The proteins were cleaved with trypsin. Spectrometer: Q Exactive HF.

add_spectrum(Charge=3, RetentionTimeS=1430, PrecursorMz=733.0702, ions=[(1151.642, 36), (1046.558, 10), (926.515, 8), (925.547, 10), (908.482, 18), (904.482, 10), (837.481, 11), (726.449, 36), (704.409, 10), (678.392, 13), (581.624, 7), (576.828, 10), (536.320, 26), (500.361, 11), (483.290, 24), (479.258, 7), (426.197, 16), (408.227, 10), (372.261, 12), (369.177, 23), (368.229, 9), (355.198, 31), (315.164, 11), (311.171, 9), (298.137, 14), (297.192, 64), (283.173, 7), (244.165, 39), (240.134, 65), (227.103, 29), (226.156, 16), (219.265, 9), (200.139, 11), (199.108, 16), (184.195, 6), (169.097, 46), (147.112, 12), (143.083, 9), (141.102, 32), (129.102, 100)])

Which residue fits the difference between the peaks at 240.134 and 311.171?
The spacing of 71.037 matches alanine (A), whose residue mass is 71.037.

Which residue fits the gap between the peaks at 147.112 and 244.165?
Delta = 97.053; match: proline (P) (residue mass 97.053).

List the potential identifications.
AAPAKPAAPAAEPEAQPEKKPK
Reliability: almost certain

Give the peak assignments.
  129.102 y1-H2O
  240.134 b3
  297.192 internal PAK
  244.165 y2
  1151.642 y10
  726.449 y6
  355.198 internal PEK
  536.320 b6
  483.290 internal PEKK
  369.177 internal PAAE
  226.156 y2-H2O
  426.197 internal PEAQ
  678.392 b8
  372.261 y3
  147.112 y1
  837.481 y7-NH3
  500.361 y4
  408.227 internal PAAPA
  1046.558 b12
  925.547 y8
  311.171 b4
  368.229 internal APAK
  143.083 b2
  479.258 internal PAAPAA

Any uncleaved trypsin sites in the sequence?
Yes, 1; the enzyme did not cut after K19.

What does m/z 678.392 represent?
At m/z 678.392 the ion is b8, which denotes the first 8 residues (AAPAKPAA), charge 1+.

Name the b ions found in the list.
b2, b3, b4, b6, b8 and b12.